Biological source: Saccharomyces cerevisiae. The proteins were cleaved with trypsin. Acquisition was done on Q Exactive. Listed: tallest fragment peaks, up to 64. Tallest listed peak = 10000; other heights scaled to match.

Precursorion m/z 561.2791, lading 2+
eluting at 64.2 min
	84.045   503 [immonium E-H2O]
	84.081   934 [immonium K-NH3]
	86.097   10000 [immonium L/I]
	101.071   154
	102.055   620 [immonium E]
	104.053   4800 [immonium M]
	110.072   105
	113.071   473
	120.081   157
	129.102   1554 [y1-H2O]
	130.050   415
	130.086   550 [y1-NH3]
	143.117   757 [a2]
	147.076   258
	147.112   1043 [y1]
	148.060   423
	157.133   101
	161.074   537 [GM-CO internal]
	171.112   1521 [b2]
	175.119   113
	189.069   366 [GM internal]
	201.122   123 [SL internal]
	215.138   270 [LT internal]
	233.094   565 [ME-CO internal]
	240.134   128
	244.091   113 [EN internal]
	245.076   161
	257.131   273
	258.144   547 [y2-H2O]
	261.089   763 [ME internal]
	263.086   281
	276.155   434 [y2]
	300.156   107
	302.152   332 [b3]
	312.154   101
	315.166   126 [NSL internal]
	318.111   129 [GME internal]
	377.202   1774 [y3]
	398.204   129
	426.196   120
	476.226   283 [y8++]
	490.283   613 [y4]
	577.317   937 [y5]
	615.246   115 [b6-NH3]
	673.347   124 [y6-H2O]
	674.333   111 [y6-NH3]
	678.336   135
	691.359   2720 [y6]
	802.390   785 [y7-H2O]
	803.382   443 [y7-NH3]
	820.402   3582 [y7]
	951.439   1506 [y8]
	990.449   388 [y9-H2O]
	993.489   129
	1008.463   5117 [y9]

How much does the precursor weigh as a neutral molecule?
By the relation M = (m/z − 1.00728) × 2, M is 1120.544 Da.

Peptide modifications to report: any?
The answer is no.

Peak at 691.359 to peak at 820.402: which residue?
The spacing comes out at 129.043. That corresponds to glutamate (E), residue mass 129.043.

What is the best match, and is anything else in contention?
  LGMENSLTEK - 99%

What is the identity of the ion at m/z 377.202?
m/z 377.202 represents y3, namely the last 3 residues (TEK), charge 1+.

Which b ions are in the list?
b2 and b3.

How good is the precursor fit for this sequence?
Computed m/z 561.2790, giving +0.2 ppm error.

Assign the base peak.
m/z 86.097 is labelled immonium L/I, which refers to the immonium ion of leucine or isoleucine.